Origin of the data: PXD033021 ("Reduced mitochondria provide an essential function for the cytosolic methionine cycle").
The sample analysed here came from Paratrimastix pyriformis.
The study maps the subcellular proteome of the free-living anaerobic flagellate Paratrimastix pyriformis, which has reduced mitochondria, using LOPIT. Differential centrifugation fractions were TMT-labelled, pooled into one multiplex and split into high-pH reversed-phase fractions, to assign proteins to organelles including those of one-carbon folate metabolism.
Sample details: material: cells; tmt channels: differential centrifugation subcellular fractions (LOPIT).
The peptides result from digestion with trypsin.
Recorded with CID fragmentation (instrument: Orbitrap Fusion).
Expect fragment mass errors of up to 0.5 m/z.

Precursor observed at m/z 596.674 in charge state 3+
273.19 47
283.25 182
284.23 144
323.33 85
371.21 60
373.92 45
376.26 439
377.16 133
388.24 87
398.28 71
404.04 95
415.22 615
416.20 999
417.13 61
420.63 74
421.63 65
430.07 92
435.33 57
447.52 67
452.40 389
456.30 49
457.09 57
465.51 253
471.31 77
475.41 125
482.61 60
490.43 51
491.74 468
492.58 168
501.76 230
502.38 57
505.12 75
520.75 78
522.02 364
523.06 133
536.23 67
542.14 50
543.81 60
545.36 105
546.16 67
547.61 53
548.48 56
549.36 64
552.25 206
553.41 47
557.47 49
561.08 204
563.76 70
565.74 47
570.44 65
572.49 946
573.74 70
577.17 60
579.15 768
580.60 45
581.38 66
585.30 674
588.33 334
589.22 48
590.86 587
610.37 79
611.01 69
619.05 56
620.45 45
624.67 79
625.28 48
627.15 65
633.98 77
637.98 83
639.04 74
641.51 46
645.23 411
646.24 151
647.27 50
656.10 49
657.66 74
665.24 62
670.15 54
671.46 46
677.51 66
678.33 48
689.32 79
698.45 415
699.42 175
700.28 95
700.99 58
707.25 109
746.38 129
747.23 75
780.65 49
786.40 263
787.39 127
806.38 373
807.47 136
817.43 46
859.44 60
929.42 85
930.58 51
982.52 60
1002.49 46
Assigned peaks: 323.33 = y7²⁺, 376.26 = y4, 377.16 = y4 13C, 416.20 = a2, 465.51 = b7²⁺ or y10²⁺, 522.02 = b8²⁺, 557.47 = b3, 572.49 = b9²⁺, 590.86 = precursor-H2O³⁺, 645.23 = y7, 646.24 = y7 13C, 707.25 = b12²⁺, 746.38 = y8, 747.23 = y8 13C, 859.44 = y9, 929.42 = b7
Call: [TMT6plex]-VDLSTLALTPTAGGSR
Match confidence: 0.99
Not ruled out: none
Modified residues: a TMT 6/10/11-plex tag on the N-terminus
Molecular formula: C74[13C]4H135N20[15N]O26
Intensity explained: 32%
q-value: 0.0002
Organism: Paratrimastix pyriformis
Neutral mass: 1787.000 Da